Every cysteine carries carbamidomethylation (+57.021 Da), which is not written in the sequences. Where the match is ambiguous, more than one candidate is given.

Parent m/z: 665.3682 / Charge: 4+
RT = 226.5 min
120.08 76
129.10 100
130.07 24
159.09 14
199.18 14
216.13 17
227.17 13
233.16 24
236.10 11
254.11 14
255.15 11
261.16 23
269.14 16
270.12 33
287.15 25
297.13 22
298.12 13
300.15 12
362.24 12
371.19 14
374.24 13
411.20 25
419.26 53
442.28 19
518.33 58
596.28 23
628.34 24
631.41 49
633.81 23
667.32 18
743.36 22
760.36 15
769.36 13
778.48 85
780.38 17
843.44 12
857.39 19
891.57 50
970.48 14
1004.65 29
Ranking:
  QWLADALKENDPSSVLLFLVGSKK | fairly confident
PTMs: none | Formula: C122H196N30O36 | Calculated mass: 2657.4429 Da | Matched intensity: 76% | Bonds covered: 7 of 23 | From protein: Ras-related protein Rab-34 (RAB34, Q9BZG1) | Measured neutral mass: 2657.444 Da
Assignments: {"y3+": 362.24, "y4+": 419.26, "y5+": 518.33, "y6+": 631.41, "y7+": 778.48, "y8+": 891.57, "y9+": 1004.65, "y1-H2O+": 129.10, "b2-H2O+": 297.13, "b2-NH3+": 298.12, "b3-NH3+": 411.20, "b5-H2O+": 596.28, "b6-H2O+": 667.32, "b11-H2O++": 633.81, "b14-H2O++": 769.36, "a2+": 287.15, "internal-LL-CO": 199.18, "internal-SK": 216.13, "internal-LL": 227.17, "internal-LF-CO": 233.16, "internal-LF": 261.16, "internal-LAD": 300.15, "internal-LADA": 371.19, "internal-LLF": 374.24, "F immonium": 120.08, "W immonium": 159.09}

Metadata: This one is from Homo sapiens. Recorded for this sample: material: primary fibroblasts; treatment: interleukin 1-beta; extract: cytoplasmic fraction; method: Q Exactive, data-dependent, label-free. Digestion of the proteins employed trypsin. Fragmentation type: HCD.